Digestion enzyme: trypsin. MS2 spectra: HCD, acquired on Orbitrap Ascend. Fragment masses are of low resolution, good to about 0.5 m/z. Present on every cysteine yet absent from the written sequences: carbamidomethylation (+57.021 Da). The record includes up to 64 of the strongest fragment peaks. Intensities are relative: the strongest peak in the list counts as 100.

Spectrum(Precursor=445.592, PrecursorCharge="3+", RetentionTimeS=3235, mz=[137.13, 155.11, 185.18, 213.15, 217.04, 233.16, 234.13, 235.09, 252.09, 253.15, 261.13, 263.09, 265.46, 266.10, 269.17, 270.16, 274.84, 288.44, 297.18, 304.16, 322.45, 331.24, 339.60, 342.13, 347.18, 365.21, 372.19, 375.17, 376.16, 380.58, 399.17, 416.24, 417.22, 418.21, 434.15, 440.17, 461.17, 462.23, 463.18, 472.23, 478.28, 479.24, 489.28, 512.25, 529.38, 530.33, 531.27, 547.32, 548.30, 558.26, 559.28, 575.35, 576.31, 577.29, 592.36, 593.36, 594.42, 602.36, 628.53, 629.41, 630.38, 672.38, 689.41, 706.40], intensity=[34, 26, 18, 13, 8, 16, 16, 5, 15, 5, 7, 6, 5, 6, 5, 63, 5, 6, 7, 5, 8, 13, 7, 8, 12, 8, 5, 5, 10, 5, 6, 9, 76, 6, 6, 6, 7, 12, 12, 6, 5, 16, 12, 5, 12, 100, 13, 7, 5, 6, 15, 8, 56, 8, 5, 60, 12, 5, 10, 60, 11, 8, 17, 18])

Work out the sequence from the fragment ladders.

A precursor at m/z 445.592 with charge 3+ means a neutral mass of 1333.754 Da.

y series, C-terminal residue first, counted from water plus a proton (19.018):
y? 155.11: +136.09 = a gap, left open
y? 270.16: +115.05 = D
y? 417.22: +147.06 = F
y? 530.33: +113.11 = L/I
y? 629.41: +99.08 = V
From the last y ion to the whole peptide (MH+): 705.35 = a gap, left open

b series from the N-terminal end, starting value H+ (1.007):
b2 252.09: +251.08 = a gap that could be H + N
b3 365.21: +113.12 = L/I
b4 479.24: +114.03 = N
b5 593.36: +114.12 = N
b6 706.40: +113.04 = L/I

The steps fix {251.08}LNNLVLFD{136.09}, where a mass stands for residues that they leave open. Leu and Ile weigh the same, so both are written L.

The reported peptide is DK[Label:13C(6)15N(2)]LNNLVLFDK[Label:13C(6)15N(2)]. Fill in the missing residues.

Gap 251.08 -> DK[Label:13C(6)15N(2)] (251.136)
Gap 136.09 -> K[Label:13C(6)15N(2)] (136.109)
The peptide's calculated mass is 1333.758 Da.

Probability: 0.99
Peak identities: 530.33 y_4, 417.22 y_3, 270.16 y_2, 629.41 y_5, 593.36 b_5, 137.13 y_1-H2O, 155.11 y_1, 706.40 b_6, 689.41 b_6-NH3, 479.24 b_4, 252.09 b_2, 531.27 y_4 M+1, 347.18 b_3-H2O, 462.23 b_4-NH3, 594.42 b_5 M+1, 630.38 y_5 M+1, 575.35 b_5-H2O, 365.21 b_3, 297.18 b_5^2, 418.21 y_3 M+1, 399.17 y_3-H2O